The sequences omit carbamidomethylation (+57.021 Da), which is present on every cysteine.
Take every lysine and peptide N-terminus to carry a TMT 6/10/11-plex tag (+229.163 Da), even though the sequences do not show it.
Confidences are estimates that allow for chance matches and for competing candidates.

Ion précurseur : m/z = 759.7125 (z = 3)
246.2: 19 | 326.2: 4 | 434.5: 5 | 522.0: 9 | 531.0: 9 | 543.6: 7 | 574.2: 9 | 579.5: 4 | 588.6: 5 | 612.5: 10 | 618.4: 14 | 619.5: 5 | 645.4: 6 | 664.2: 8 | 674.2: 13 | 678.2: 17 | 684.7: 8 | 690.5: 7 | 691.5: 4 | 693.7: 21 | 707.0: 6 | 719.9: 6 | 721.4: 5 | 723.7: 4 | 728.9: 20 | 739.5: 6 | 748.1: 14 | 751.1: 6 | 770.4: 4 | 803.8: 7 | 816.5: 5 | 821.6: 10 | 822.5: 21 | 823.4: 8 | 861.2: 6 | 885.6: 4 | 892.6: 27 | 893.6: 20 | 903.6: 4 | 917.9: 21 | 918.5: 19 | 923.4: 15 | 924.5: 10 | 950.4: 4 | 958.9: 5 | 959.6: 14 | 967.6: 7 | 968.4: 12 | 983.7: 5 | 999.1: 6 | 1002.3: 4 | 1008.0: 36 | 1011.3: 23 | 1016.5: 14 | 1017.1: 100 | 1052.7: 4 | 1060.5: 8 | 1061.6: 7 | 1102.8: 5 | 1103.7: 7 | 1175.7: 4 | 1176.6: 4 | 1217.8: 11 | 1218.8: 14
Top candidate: LLSFMAPIDHTTMNDDAR, high
Mods: only the fixed ones
Theoretical neutral mass: 2276.1132 Da
Precursor error: +1.1 ppm
Intensity explained: 40%
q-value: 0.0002
Protein: Protein AATF (AATF, Q9NY61)
Residues: 523-540
Ion assignments:
b6	892.6
y12 2+	693.7
y7	822.5
y13 2+ or b11 2+	728.9
b6 13C	893.6
y2	246.2
b10 2+	678.2
y8	923.4
b16 2+	1016.5
y17 2+	968.4
b9	1217.8
b5	821.6
y8 13C	924.5
y9 2+	531.0
y9-H2O 2+	522.0
y9	1060.5
y7 13C	823.4
b4	690.5
b3	543.6
b8	1102.8
y10 2+	588.6
y6	721.4
y10	1175.7
b4 13C	691.5
y10 13C	1176.6

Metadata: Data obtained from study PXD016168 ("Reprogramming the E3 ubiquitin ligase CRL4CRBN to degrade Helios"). In terms of species, the sample is from Homo sapiens. The sample: run type: fraction series; strain: Jurkat; material: cells; health: T-cell acute lymphoblastic leukemia cell line; time: 4 hours; tmt channels: vehicle (DMSO) x3, ALV1 1 µM, ALV2 1 µM; fraction: 18. The protein sample was treated with trypsin for digestion. Spectra from Orbitrap Fusion Lumos, fragmentation method CID. Fragments were measured at unit resolution, so match them within 0.5 m/z.